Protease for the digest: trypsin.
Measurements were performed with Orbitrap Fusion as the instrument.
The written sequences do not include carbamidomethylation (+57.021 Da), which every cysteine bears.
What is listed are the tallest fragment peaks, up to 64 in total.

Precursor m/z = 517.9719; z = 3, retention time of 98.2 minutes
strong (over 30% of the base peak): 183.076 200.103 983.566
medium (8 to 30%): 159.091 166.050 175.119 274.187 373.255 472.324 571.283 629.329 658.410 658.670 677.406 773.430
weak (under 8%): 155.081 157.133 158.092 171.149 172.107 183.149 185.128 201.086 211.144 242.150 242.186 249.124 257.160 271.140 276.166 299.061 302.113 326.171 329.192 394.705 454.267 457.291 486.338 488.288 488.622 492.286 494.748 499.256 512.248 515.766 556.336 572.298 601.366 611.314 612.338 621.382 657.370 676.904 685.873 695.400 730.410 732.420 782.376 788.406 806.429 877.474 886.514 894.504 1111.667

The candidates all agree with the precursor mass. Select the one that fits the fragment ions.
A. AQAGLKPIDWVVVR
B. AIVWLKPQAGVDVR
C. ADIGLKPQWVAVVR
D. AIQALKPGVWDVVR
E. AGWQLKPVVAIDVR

It is A, AQAGLKPIDWVVVR.

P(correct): 99%
Matched peaks: y1 = 175.119; y2 = 274.187; y3 = 373.255; y4 = 472.324; y6 = 773.430; y7 = 886.514; y8 = 983.566; y8²⁺ = 492.286; y9 = 1111.667; y9²⁺ = 556.336; y12²⁺ = 676.904; b2 = 200.103; b3 = 271.140; b9 = 894.504; y1-NH3 = 158.092; y2-NH3 = 257.160; y13-NH3²⁺ = 732.420; b2-NH3 = 183.076; b6-H2O²⁺ = 276.166; b9-NH3 = 877.474; a2 = 172.107; PI-CO internal = 183.149; PI internal = 211.144; AGL internal = 242.150; LK internal = 242.186; DW internal = 302.113; PID internal = 326.171; KPID internal = 454.267; PIDW internal = 512.248; PIDWV internal = 611.314; W immonium = 159.091; y12²⁺ iso1 = 677.406
Likely co-fragmented peptide: GRELDPNWLAEMAEKPGR (4+, m/z 518.01): y3 = 329.192; y4 = 457.291; b5 = 571.283; y6 = 657.370; b7 = 782.376; y7 = 788.406